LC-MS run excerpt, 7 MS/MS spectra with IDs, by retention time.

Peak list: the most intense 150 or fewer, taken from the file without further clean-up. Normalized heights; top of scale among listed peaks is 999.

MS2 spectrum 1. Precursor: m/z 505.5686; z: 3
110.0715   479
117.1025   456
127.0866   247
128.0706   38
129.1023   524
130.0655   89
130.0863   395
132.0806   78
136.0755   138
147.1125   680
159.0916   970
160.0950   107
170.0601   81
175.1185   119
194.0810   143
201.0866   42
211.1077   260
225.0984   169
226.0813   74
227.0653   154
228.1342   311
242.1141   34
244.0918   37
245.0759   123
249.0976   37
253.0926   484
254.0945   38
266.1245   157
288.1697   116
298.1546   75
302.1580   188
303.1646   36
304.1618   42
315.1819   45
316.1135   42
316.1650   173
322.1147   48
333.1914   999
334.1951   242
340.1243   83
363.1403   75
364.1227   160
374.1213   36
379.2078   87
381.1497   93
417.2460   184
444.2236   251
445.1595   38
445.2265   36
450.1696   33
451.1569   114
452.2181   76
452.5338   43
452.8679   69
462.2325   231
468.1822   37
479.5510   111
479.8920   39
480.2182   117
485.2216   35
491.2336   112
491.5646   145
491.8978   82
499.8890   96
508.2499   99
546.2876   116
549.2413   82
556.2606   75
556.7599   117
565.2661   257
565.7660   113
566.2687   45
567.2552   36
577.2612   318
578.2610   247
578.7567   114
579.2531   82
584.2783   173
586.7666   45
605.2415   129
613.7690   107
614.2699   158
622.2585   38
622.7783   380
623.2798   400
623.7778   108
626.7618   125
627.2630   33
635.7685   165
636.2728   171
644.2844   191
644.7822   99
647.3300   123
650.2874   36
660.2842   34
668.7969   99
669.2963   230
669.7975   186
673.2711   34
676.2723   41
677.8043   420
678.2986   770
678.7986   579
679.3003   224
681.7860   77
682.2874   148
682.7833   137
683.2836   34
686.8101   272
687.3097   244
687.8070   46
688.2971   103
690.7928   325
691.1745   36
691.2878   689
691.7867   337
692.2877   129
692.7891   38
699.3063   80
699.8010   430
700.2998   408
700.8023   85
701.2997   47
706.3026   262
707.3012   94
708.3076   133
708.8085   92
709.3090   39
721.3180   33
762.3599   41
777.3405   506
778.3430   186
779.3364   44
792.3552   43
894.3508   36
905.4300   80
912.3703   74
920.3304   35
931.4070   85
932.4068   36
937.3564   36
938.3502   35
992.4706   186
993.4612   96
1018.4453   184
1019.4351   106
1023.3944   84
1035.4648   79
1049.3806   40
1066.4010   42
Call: [Carbamyl]-VQDHSKAEDEWK (0.98)
Modifications: carbamylation on the N-terminus
Measured neutral mass: 1513.684 Da
Ions assigned: 147.1125 [y(1)] | 333.1914 [y(2)] | 462.2325 [y(3)] | 577.2612 [y(4)] | 706.3026 [y(5)] | 777.3405 [y(6)] | 905.4300 [y(7)] | 992.4706 [y(8)] | 565.2661 [y(9)++] | 622.7783 [y(10)++] | 686.8101 [y(11)++] | 129.1023 [y(1)-H2O] | 130.0863 [y(1)-NH3] | 315.1819 [y(2)-H2O] | 316.1650 [y(2)-NH3] | 444.2236 [y(3)-H2O] | 688.2971 [y(5)-H2O] | 556.2606 [y(9)-H2O++] | 613.7690 [y(10)-H2O++] | 614.2699 [y(10)-NH3++] | 677.8043 [y(11)-H2O++] | 678.2986 [y(11)-NH3++] | 721.3180 [b(6)-NH3] | 792.3552 [b(7)-NH3] | 499.8890 [prec-NH3+++] | 201.0866 [AE internal] | 225.0984 [HS internal] | 227.0653 [ED-H2O internal] | 244.0918 [QD internal] | 245.0759 [ED internal] | 253.0926 [DH internal] | 316.1135 [AED internal] | 322.1147 [DHS-H2O internal] | 340.1243 [DHS internal] | 374.1213 [EDE internal] | 381.1497 [QDH internal] | 468.1822 [QDHS internal] | 110.0715 [immonium H] | 159.0916 [immonium W] | 160.0950 [immonium W isotope] | 254.0945 [DH internal isotope] | 334.1951 [y(2) isotope] | 445.2265 [y(3)-H2O isotope] | 565.7660 [y(9)++ isotope] | 566.2687 [y(9)++ 2nd isotope] | 578.2610 [y(4) isotope] | 623.2798 [y(10)++ isotope] | 623.7778 [y(10)++ 2nd isotope] | 678.7986 [y(11)-NH3++ isotope] | 679.3003 [y(11)-NH3++ 2nd isotope] | 687.3097 [y(11)++ isotope] | 687.8070 [y(11)++ 2nd isotope] | 707.3012 [y(5) isotope] | 778.3430 [y(6) isotope]

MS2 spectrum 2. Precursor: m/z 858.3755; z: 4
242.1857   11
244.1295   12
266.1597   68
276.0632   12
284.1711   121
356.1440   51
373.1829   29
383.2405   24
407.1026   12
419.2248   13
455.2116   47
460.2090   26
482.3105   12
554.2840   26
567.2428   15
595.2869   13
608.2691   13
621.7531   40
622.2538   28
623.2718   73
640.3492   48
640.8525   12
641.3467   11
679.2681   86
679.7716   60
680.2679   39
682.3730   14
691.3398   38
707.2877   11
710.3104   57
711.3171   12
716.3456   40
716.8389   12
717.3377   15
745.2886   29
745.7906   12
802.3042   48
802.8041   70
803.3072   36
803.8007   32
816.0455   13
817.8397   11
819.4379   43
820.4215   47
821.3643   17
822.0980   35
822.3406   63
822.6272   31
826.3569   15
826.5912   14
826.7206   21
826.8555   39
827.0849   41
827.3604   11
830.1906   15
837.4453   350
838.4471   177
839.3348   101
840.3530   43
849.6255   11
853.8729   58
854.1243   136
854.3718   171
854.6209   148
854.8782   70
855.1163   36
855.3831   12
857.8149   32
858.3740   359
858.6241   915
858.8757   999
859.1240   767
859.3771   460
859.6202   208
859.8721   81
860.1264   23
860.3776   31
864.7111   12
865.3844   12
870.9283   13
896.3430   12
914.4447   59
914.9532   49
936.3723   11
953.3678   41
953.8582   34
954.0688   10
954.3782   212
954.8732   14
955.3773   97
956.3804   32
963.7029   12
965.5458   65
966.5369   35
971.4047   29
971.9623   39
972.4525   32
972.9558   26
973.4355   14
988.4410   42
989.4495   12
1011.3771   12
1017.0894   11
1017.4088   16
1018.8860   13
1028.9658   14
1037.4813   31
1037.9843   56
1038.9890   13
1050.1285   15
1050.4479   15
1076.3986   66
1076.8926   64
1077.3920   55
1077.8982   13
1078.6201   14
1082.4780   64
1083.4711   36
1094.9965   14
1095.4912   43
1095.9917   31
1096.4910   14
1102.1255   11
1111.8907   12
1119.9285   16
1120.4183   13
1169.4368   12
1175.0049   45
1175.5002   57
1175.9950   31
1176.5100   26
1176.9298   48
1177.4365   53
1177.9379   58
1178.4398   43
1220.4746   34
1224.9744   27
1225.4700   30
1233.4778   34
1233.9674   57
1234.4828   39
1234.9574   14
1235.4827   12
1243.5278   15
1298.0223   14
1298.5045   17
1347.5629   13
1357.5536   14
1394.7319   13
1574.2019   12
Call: RSESYSEDKC[Carbamidomethyl]DMDSTNMDSNLKPEEVVHK (0.99)
Modifications: carbamidomethylation on C10
Measured neutral mass: 3429.473 Da
Ions assigned: 284.1711 [y(2)] | 383.2405 [y(3)] | 482.3105 [y(4)] | 837.4453 [y(7)] | 419.2248 [y(7)++] | 965.5458 [y(8)] | 1078.6201 [y(9)] | 640.3492 [y(11)++] | 1394.7319 [y(12)] | 820.4215 [y(14)++] | 870.9283 [y(15)++] | 914.4447 [y(16)++] | 971.9623 [y(17)++] | 1037.4813 [y(18)++] | 1094.9965 [y(19)++] | 1175.0049 [y(20)++] | 864.7111 [y(22)+++] | 373.1829 [b(3)] | 460.2090 [b(4)] | 623.2718 [b(5)] | 710.3104 [b(6)] | 954.3782 [b(8)] | 1082.4780 [b(9)] | 621.7531 [b(10)++] | 1357.5536 [b(11)] | 679.2681 [b(11)++] | 802.3042 [b(13)++] | 896.3430 [b(15)++] | 953.3678 [b(16)++] | 1018.8860 [b(17)++] | 1076.3986 [b(18)++] | 1119.9285 [b(19)++] | 1176.9298 [b(20)++] | 1233.4778 [b(21)++] | 266.1597 [y(2)-H2O] | 819.4379 [y(7)-H2O] | 1028.9658 [y(18)-NH3++] | 822.3406 [b(7)-NH3] | 936.3723 [b(8)-H2O] | 1224.9744 [b(21)-NH3++] | 595.2869 [a(5)] | 853.8729 [prec-H2O++++] | 854.1243 [prec-NH3++++] | 858.3740 [prec++++] | 242.1857 [LK internal] | 244.1295 [DK internal] | 276.0632 [C[Carbamidomethyl]D internal] | 356.1440 [PEE internal] | 407.1026 [C[Carbamidomethyl]DM internal] | 455.2116 [PEEV internal] | 554.2840 [PEEVV internal] | 691.3398 [PEEVVH internal] | 622.2538 [b(10)++ isotope] | 640.8525 [y(11)++ isotope] | 679.7716 [b(11)++ isotope] | 680.2679 [b(11)++ 2nd isotope] | 711.3171 [b(6) isotope] | 802.8041 [b(13)++ isotope] | 803.3072 [b(13)++ 2nd isotope] | 838.4471 [y(7) isotope] | 854.3718 [prec-NH3++++ isotope] | 854.6209 [prec-NH3++++ 2nd isotope] | 854.8782 [prec-NH3++++ 3rd isotope] | 858.6241 [prec++++ isotope] | 858.8757 [prec++++ 2nd isotope] | 859.1240 [prec++++ 3rd isotope] | 914.9532 [y(16)++ isotope] | 955.3773 [b(8) isotope] | 956.3804 [b(8) 2nd isotope] | 1037.9843 [y(18)++ isotope] | 1076.8926 [b(18)++ isotope] | 1077.3920 [b(18)++ 2nd isotope] | 1077.8982 [b(18)++ 3rd isotope] | 1175.5002 [y(20)++ isotope] | 1175.9950 [y(20)++ 2nd isotope] | 1177.4365 [b(20)++ isotope] | 1177.9379 [b(20)++ 2nd isotope] | 1178.4398 [b(20)++ 3rd isotope] | 1225.4700 [b(21)-NH3++ isotope]

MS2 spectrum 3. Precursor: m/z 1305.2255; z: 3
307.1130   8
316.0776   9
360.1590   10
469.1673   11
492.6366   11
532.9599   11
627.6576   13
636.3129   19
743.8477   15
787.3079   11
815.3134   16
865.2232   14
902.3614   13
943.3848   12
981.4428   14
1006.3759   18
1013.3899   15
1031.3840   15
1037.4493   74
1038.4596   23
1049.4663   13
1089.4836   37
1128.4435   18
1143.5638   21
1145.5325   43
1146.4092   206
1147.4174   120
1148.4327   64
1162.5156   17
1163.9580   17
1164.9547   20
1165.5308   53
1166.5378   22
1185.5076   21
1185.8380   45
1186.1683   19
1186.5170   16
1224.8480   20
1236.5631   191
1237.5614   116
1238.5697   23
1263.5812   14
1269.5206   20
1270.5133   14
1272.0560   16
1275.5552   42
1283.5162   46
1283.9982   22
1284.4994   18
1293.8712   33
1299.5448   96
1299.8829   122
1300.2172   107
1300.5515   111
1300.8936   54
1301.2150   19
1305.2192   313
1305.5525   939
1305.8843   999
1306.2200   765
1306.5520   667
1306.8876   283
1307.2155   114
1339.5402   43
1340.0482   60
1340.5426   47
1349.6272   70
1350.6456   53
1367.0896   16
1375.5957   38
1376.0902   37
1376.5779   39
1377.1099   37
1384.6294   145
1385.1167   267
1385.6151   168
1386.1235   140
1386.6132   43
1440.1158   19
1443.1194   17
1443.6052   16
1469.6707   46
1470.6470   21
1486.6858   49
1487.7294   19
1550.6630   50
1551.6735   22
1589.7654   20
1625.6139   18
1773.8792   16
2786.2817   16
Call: MLDAC[Carbamidomethyl]SHSEDPEHDISGEMNATHIAQGSQESC[Carbamidomethyl]ITR (0.90)
Modifications: carbamidomethylation on C5 and carbamidomethylation on C32
Measured neutral mass: 3912.655 Da
Ions assigned: 636.3129 [y(5)] | 1037.4493 [y(9)] | 1165.5308 [y(10)] | 1236.5631 [y(11)] | 1349.6272 [y(12)] | 1486.6858 [y(13)] | 743.8477 [y(13)++] | 1145.5325 [y(21)++] | 1384.6294 [y(25)++] | 1185.5076 [y(32)+++] | 360.1590 [b(3)] | 815.3134 [b(7)] | 902.3614 [b(8)] | 1031.3840 [b(9)] | 1146.4092 [b(10)] | 1128.4435 [b(20)++] | 1163.9580 [b(21)++] | 1339.5402 [b(24)++] | 1469.6707 [y(13)-NH3] | 1375.5957 [y(25)-H2O++] | 1013.3899 [b(9)-H2O] | 1299.5448 [prec-NH3+++] | 1305.2192 [prec+++] | 469.1673 [HSED internal] | 1038.4596 [y(9) isotope] | 1147.4174 [b(10) isotope] | 1166.5378 [y(10) isotope] | 1185.8380 [y(32)+++ isotope] | 1186.1683 [y(32)+++ 2nd isotope] | 1237.5614 [y(11) isotope] | 1238.5697 [y(11) 2nd isotope] | 1299.8829 [prec-NH3+++ isotope] | 1300.2172 [prec-NH3+++ 2nd isotope] | 1300.5515 [prec-NH3+++ 3rd isotope] | 1305.5525 [prec+++ isotope] | 1305.8843 [prec+++ 2nd isotope] | 1306.2200 [prec+++ 3rd isotope] | 1340.0482 [b(24)++ isotope] | 1340.5426 [b(24)++ 2nd isotope] | 1376.0902 [y(25)-H2O++ isotope]

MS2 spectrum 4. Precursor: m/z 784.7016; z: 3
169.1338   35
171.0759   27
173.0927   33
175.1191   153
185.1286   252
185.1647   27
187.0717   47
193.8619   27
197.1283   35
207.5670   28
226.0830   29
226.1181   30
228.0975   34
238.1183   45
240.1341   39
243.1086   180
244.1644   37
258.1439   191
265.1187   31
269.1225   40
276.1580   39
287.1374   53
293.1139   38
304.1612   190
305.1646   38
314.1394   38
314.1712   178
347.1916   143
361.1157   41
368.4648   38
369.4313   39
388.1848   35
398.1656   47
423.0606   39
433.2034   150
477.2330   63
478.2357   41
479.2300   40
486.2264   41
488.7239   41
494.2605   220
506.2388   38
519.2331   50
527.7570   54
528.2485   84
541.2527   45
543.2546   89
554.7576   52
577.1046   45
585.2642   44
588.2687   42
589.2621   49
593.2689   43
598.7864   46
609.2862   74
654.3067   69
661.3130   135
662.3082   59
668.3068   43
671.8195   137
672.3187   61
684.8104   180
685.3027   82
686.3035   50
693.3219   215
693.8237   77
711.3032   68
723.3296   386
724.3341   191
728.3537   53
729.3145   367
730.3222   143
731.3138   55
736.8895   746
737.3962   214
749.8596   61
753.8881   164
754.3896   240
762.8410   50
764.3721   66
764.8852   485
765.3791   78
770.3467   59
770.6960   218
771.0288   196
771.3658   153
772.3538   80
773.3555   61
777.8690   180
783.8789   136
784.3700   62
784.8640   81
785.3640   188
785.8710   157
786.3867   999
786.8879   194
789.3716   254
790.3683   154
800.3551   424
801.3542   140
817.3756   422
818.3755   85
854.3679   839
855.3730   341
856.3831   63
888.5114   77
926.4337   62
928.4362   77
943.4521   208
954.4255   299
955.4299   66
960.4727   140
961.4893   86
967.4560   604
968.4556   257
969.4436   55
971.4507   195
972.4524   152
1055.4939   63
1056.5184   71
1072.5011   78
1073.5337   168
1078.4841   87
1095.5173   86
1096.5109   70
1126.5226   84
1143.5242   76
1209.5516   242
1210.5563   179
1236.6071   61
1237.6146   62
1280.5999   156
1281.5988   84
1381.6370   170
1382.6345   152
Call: ERQEGEAK[Carbamyl]TANQLMNDFAEK (0.99)
Modifications: carbamylation on K8
Measured neutral mass: 2351.083 Da
Ions assigned: 276.1580 [y(2)] | 347.1916 [y(3)] | 494.2605 [y(4)] | 609.2862 [y(5)] | 723.3296 [y(6)] | 854.3679 [y(7)] | 967.4560 [y(8)] | 1095.5173 [y(9)] | 1209.5516 [y(10)] | 1280.5999 [y(11)] | 1381.6370 [y(12)] | 543.2546 [b(4)] | 729.3145 [b(6)] | 800.3551 [b(7)] | 971.4507 [b(8)] | 486.2264 [b(8)++] | 1072.5011 [b(9)] | 1143.5242 [b(10)] | 693.3219 [b(12)++] | 749.8596 [b(13)++] | 258.1439 [y(2)-H2O] | 477.2330 [y(4)-NH3] | 1078.4841 [y(9)-NH3] | 269.1225 [b(2)-NH3] | 711.3032 [b(6)-H2O] | 954.4255 [b(8)-NH3] | 1126.5226 [b(10)-NH3] | 684.8104 [b(12)-NH3++] | 772.3538 [a(7)] | 943.4521 [a(8)] | 173.0927 [TA internal] | 187.0717 [EG internal] | 243.1086 [NQ internal] | 361.1157 [MND internal] | 478.2357 [y(4)-NH3 isotope] | 693.8237 [b(12)++ isotope] | 724.3341 [y(6) isotope] | 730.3222 [b(6) isotope] | 773.3555 [a(7) isotope] | 801.3542 [b(7) isotope] | 855.3730 [y(7) isotope] | 856.3831 [y(7) 2nd isotope] | 955.4299 [b(8)-NH3 isotope] | 968.4556 [y(8) isotope] | 972.4524 [b(8) isotope] | 1210.5563 [y(10) isotope] | 1281.5988 [y(11) isotope] | 1382.6345 [y(12) isotope]

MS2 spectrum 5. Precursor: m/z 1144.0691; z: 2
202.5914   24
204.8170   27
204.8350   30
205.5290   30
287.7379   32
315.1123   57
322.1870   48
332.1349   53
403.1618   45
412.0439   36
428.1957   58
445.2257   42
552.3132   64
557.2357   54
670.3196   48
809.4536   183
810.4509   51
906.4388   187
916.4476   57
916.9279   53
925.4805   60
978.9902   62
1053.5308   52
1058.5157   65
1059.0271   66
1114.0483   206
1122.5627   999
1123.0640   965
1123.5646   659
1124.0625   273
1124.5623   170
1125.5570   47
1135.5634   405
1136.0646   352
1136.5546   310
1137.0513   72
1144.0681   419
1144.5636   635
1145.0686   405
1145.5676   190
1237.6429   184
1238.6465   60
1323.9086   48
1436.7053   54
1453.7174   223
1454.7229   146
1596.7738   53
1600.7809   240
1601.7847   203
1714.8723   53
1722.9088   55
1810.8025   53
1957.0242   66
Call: [Carbamyl]-KC[Carbamidomethyl]LELFSELAEDKENYKK (0.99)
Modifications: carbamylation on the N-terminus and carbamidomethylation on C2
Measured neutral mass: 2286.124 Da
Ions assigned: 552.3132 [y(4)] | 809.4536 [y(6)] | 1053.5308 [y(8)] | 1237.6429 [y(10)] | 1453.7174 [y(12)] | 1600.7809 [y(13)] | 1058.5157 [y(17)++] | 332.1349 [b(2)] | 445.2257 [b(3)] | 1436.7053 [y(12)-NH3] | 315.1123 [b(2)-NH3] | 428.1957 [b(3)-NH3] | 557.2357 [b(4)-NH3] | 670.3196 [b(5)-NH3] | 916.9279 [b(15)-NH3++] | 1135.5634 [prec-NH3++] | 1144.0681 [prec++] | 403.1618 [C[Carbamidomethyl]LE internal] | 810.4509 [y(6) isotope] | 1136.0646 [prec-NH3++ isotope] | 1144.5636 [prec++ isotope] | 1145.0686 [prec++ 2nd isotope] | 1145.5676 [prec++ 3rd isotope] | 1238.6465 [y(10) isotope] | 1454.7229 [y(12) isotope] | 1601.7847 [y(13) isotope]

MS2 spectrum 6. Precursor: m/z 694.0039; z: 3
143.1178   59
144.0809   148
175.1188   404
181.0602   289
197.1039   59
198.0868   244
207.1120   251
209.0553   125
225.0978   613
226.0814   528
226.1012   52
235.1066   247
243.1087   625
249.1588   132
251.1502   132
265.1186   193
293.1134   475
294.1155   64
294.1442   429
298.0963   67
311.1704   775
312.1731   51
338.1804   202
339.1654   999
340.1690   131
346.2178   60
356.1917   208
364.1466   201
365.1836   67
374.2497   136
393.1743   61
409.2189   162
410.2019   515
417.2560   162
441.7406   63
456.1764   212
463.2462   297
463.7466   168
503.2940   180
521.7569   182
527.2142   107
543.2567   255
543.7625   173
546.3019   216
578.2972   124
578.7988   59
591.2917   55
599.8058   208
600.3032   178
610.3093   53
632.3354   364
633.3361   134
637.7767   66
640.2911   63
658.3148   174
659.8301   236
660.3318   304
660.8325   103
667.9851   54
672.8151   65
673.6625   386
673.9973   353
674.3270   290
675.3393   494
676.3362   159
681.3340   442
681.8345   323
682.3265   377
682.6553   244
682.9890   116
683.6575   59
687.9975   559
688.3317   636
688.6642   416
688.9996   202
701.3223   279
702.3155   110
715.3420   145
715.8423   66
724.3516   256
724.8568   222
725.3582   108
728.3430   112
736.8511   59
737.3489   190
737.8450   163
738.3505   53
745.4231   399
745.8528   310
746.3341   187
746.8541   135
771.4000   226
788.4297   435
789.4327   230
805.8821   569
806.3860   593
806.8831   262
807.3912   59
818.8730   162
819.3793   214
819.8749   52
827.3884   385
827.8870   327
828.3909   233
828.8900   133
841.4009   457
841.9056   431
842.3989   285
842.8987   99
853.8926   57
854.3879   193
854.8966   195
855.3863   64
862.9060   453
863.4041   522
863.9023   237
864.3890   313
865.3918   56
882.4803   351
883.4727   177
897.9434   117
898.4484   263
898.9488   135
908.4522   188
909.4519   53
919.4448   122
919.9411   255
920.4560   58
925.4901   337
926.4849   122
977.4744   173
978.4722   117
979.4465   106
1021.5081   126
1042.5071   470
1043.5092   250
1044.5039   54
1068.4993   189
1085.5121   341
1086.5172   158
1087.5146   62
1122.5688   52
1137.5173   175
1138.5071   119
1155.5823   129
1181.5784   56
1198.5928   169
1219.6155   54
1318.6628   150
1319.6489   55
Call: QNIAYEYLC[Carbamidomethyl]HLEEAK[Carbamyl]R (0.99)
Modifications: carbamidomethylation on C9 and carbamylation on K15
Measured neutral mass: 2078.990 Da
Ions assigned: 175.1188 [y(1)] | 346.2178 [y(2)] | 417.2560 [y(3)] | 546.3019 [y(4)] | 675.3393 [y(5)] | 338.1804 [y(5)++] | 788.4297 [y(6)] | 925.4901 [y(7)] | 463.2462 [y(7)++] | 1085.5121 [y(8)] | 543.2567 [y(8)++] | 1198.5928 [y(9)] | 599.8058 [y(9)++] | 681.3340 [y(10)++] | 745.8528 [y(11)++] | 827.3884 [y(12)++] | 862.9060 [y(13)++] | 919.4448 [y(14)++] | 243.1087 [b(2)] | 356.1917 [b(3)] | 658.3148 [y(5)-NH3] | 771.4000 [y(6)-NH3] | 908.4522 [y(7)-NH3] | 1068.4993 [y(8)-NH3] | 1181.5784 [y(9)-NH3] | 591.2917 [y(9)-NH3++] | 672.8151 [y(10)-NH3++] | 736.8511 [y(11)-H2O++] | 737.3489 [y(11)-NH3++] | 818.8730 [y(12)-NH3++] | 853.8926 [y(13)-H2O++] | 854.3879 [y(13)-NH3++] | 225.0978 [b(2)-H2O] | 226.0814 [b(2)-NH3] | 339.1654 [b(3)-NH3] | 409.2189 [b(4)-H2O] | 410.2019 [b(4)-NH3] | 701.3223 [b(6)-H2O] | 702.3155 [b(6)-NH3] | 864.3890 [b(7)-H2O] | 977.4744 [b(8)-H2O] | 1137.5173 [b(9)-H2O] | 637.7767 [b(10)-H2O++] | 687.9975 [prec-H2O+++] | 207.1120 [AY-CO internal] | 235.1066 [AY internal] | 251.1502 [HL internal] | 265.1186 [YE-CO internal] | 293.1134 [YE internal] | 298.0963 [C[Carbamidomethyl]H internal] | 456.1764 [YEY internal] | 527.2142 [AYEY internal] | 226.1012 [b(2)-H2O isotope] | 294.1155 [YE internal isotope] | 340.1690 [b(3)-NH3 isotope] | 463.7466 [y(7)++ isotope] | 543.7625 [y(8)++ isotope] | 600.3032 [y(9)++ isotope] | 676.3362 [y(5) isotope] | 681.8345 [y(10)++ isotope] | 688.3317 [prec-H2O+++ isotope] | 688.6642 [prec-H2O+++ 2nd isotope] | 688.9996 [prec-H2O+++ 3rd isotope] | 737.8450 [y(11)-NH3++ isotope] | 738.3505 [y(11)-NH3++ 2nd isotope] | 789.4327 [y(6) isotope] | 819.3793 [y(12)-NH3++ isotope] | 819.8749 [y(12)-NH3++ 2nd isotope] | 827.8870 [y(12)++ isotope] | 828.3909 [y(12)++ 2nd isotope] | 828.8900 [y(12)++ 3rd isotope] | 854.8966 [y(13)-NH3++ isotope] | 863.4041 [y(13)++ isotope] | 863.9023 [y(13)++ 2nd isotope] | 865.3918 [b(7)-H2O isotope] | 909.4519 [y(7)-NH3 isotope] | 919.9411 [y(14)++ isotope] | 978.4722 [b(8)-H2O isotope] | 1086.5172 [y(8) isotope] | 1087.5146 [y(8) 2nd isotope]

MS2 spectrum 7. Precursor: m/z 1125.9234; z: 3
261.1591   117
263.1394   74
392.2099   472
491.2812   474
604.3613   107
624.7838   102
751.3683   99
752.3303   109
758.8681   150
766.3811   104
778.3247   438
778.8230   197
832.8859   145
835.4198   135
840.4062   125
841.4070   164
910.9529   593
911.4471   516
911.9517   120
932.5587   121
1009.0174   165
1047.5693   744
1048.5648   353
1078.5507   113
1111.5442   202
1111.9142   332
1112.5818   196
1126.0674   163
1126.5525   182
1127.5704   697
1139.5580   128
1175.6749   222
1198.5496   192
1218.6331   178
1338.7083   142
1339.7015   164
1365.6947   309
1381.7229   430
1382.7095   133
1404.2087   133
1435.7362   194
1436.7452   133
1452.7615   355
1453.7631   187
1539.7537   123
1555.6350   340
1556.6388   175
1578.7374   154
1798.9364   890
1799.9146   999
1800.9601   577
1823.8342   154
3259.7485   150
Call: [Carbamyl]-VLESVTVHNPENQSYLIAYKDSQLIVSSAK (0.90)
Modifications: carbamylation on the N-terminus
Measured neutral mass: 3374.748 Da
Ions assigned: 392.2099 [y(4)] | 491.2812 [y(5)] | 604.3613 [y(6)] | 932.5587 [y(9)] | 1047.5693 [y(10)] | 1175.6749 [y(11)] | 1338.7083 [y(12)] | 1452.7615 [y(26)++] | 1048.5648 [y(10) isotope] | 1339.7015 [y(12) isotope]

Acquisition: Taxonomy: Homo sapiens. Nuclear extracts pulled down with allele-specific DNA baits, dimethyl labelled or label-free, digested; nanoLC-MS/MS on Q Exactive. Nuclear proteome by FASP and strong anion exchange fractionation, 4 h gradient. Sample conditions: strain: LoVo. Proteolysis: trypsin. The data were collected using HCD fragmentation.